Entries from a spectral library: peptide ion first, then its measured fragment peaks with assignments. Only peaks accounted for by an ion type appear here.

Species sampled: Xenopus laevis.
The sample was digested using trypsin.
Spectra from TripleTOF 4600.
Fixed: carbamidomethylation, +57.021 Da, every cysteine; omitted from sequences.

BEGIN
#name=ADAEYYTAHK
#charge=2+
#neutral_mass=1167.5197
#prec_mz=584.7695
m/z	Rel. Int. (%)	Ion
258.108	29	b3
284.173	35	y2
456.225	30	y7^2+
619.326	21	y5
782.389	100	y6
893.415	11	y7-H2O
982.466	27	y8
1097.483	11	y9
END
Conf.: confident

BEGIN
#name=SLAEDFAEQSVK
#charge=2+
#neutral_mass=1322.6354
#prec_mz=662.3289
m/z	Rel. Int. (%)	Ion
201.123	40	b2
272.160	27	b3
316.116	7	int. AED
333.217	18	y3
443.256	7	y4-H2O
444.240	12	y4-NH3
461.280	7	y4
573.300	7	y5-NH3
590.322	20	y5
808.424	42	y7
905.445	4	y8-H2O
906.424	7	y8-NH3
923.448	57	y8
1034.492	16	y9-H2O
1052.503	50	y9
1105.545	4	y10-H2O
1123.538	100	y10
END
Conf.: confident

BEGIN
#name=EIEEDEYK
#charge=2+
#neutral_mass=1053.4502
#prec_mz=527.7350
m/z	Rel. Int. (%)	Ion
215.139	16	a2
310.178	44	y2
356.111	21	int. EED-H2O
374.122	10	int. EED
406.673	8	y6^2+
554.250	48	y4
665.275	5	y5-H2O
666.273	12	y5-NH3
683.299	59	y5
794.329	42	y6-H2O
812.337	100	y6
925.429	7	y7
END
Conf.: confident